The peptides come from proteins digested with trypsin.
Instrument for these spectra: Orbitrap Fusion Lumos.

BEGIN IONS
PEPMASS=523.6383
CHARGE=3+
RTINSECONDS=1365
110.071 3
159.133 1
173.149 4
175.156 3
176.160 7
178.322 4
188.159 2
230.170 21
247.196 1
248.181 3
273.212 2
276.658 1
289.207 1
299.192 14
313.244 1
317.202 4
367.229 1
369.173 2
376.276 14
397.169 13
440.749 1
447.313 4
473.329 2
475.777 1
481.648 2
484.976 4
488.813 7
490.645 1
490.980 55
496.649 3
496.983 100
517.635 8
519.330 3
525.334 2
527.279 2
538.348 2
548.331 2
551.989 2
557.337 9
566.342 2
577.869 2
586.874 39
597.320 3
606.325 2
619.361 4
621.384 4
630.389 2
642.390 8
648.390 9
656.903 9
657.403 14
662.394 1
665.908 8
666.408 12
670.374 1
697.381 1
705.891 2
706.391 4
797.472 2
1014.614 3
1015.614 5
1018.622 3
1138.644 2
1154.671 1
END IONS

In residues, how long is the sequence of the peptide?
Its length is 7 residues.

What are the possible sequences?
* (tmt)-S(ph)PVK(tmt)QDK(tmt) - 99%

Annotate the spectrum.
230.170 → cleaved tag
369.173 → a1
376.276 → y1
397.169 → b1
475.777 → b4++
488.813 → y4++
490.980 → prec-H3PO4+++
517.635 → prec-H2O+++
538.348 → y5++
548.331 → b6-H3PO4++
577.869 → y6-H2O++
586.874 → y6++
597.320 → b6++
619.361 → y3
797.472 → internal-PVK(tmt)QD

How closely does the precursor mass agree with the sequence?
That is an error of -0.8 ppm, since the calculated m/z is 523.6387.

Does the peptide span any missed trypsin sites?
1 missed, following K4.

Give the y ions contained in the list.
y1, y3, y4, y5 and y6.

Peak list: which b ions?
b1, b4 and b6.